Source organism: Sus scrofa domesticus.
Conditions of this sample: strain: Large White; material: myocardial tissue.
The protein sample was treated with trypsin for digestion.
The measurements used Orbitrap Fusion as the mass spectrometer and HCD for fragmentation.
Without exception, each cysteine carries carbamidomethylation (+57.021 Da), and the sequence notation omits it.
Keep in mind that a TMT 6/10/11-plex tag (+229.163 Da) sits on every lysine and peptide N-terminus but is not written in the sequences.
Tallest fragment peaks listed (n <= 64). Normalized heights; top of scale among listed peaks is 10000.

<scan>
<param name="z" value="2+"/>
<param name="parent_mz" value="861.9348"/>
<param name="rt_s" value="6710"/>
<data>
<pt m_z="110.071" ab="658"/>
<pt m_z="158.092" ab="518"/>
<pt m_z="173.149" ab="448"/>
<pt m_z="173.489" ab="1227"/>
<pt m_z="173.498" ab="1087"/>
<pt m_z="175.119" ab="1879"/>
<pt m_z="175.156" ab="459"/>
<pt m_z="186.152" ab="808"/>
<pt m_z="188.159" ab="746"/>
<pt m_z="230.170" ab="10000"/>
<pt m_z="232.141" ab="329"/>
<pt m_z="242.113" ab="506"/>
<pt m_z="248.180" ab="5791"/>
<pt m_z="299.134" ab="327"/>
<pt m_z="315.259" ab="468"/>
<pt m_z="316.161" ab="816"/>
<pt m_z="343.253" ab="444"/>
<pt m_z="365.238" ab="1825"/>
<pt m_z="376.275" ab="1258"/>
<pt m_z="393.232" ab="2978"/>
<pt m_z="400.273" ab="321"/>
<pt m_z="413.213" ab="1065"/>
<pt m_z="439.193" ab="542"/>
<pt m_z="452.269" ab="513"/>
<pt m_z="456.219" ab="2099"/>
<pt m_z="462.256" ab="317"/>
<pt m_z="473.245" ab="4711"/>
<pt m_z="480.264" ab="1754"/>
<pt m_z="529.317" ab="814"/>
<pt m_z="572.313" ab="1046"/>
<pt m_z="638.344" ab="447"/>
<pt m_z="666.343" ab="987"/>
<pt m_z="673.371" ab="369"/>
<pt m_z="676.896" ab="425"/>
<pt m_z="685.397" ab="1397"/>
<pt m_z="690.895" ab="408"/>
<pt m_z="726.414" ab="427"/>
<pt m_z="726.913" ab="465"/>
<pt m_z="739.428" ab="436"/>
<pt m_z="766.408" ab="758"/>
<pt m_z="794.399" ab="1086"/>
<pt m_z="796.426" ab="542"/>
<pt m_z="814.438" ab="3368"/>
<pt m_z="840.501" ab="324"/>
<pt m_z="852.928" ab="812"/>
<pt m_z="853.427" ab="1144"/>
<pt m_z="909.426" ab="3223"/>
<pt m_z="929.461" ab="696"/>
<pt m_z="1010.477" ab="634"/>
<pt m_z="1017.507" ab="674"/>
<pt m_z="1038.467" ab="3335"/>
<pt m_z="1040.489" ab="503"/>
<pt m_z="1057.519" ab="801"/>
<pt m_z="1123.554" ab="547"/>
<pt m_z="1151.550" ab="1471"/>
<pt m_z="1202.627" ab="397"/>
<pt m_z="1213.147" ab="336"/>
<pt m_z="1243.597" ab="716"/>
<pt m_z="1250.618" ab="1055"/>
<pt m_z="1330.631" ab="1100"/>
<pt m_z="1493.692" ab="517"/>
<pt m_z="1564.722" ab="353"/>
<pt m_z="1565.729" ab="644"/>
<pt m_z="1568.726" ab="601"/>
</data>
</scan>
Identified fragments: {"175.119": "y1+ +R", "232.141": "y2+ +G", "473.245": "y5+ +PGS", "572.313": "y6+ +V", "685.397": "y7+ +I", "814.438": "y8+ +E", "929.461": "y9+ +D", "1057.519": "y10+ +Q", "1243.597": "y11+ +W", "1330.631": "y12+ +S", "393.232": "b1+ +Y", "480.264": "b2+ +S", "666.343": "b3+ +W", "794.399": "b4+ +Q", "909.426": "b5+ +D", "1038.467": "b6+ +E", "1151.550": "b7+ +I", "1250.618": "b8+ +V", "158.092": "y1-NH3+", "456.219": "y5-NH3+", "796.426": "y8-H2O+", "1040.489": "y10-NH3+", "462.256": "b2-H2O+", "365.238": "a1+", "452.269": "a2+", "638.344": "a3+", "766.408": "a4+", "1010.477": "a6+", "1123.554": "a7+", "852.928": "precursor-H2O++", "853.427": "precursor-NH3++", "242.113": "internal PGS", "299.134": "internal PGSG", "230.170": "whole tag"}
Proposed sequence: YSWQDEIVPGSGR
Confidence in the match: firm, 99%
Chemical formula: C74[13C]4H116N19[15N]O24; Mass error: -1.5 ppm; Cleavages seen: 10 of 12; Order not fixed by the main ion series: P9-S11